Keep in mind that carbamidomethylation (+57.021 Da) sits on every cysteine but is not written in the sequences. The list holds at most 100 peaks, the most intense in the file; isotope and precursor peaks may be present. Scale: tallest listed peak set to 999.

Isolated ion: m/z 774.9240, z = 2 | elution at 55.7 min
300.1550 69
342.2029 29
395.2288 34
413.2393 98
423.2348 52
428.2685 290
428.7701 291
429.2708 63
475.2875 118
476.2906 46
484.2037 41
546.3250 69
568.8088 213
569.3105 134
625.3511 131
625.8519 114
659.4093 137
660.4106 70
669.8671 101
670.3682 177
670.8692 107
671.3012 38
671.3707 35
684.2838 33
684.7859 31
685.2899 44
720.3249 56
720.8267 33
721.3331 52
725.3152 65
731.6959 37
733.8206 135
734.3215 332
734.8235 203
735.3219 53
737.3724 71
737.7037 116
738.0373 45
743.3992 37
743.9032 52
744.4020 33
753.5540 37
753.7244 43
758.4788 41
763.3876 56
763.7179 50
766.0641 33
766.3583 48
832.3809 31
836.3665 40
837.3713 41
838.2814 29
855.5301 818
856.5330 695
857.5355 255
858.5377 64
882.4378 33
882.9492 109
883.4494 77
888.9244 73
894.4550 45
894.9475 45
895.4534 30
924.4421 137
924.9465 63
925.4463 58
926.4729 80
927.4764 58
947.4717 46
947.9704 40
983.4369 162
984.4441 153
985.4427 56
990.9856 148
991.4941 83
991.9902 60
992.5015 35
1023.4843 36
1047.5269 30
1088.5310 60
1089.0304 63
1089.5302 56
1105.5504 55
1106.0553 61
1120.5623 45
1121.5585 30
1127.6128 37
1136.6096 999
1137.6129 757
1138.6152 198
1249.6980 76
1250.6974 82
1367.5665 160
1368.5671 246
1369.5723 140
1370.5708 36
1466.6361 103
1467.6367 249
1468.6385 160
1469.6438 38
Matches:
1. EAVLPIFDQIFTR - 0.99
PTMs: none | Elemental formula: C73H113N17O20 | Precursor mass error: -0.9 ppm | Explained intensity: 27% | Bond coverage: 4 of 12 | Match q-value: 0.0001
Matched peaks:
| m/z | ion |
|---|---|
| 423.2348 | y3 |
| 926.4729 | y7 |
| 1136.6096 | y9 |
| 568.8088 | y9²⁺ |
| 1249.6980 | y10 |
| 625.3511 | y10²⁺ |
| 300.1550 | b3 |
| 413.2393 | b4 |
| 395.2288 | b4-H2O |
| 569.3105 | y9²⁺ isotope |
| 625.8519 | y10²⁺ isotope |
| 927.4764 | y7 isotope |
| 1137.6129 | y9 isotope |
| 1138.6152 | y9 2nd isotope |
| 1250.6974 | y10 isotope |

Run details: Biological source: Staphylococcus aureus. Sample details: strain: USA300 JE2; material: cells; medium: tryptic soy agar with 100 mM MgCl2; time: 24 h growth; extract: streptavidin enrichment of probe-labelled proteins. The protease used was trypsin. Instrument used: LTQ Orbitrap. Fragmentation used: CID.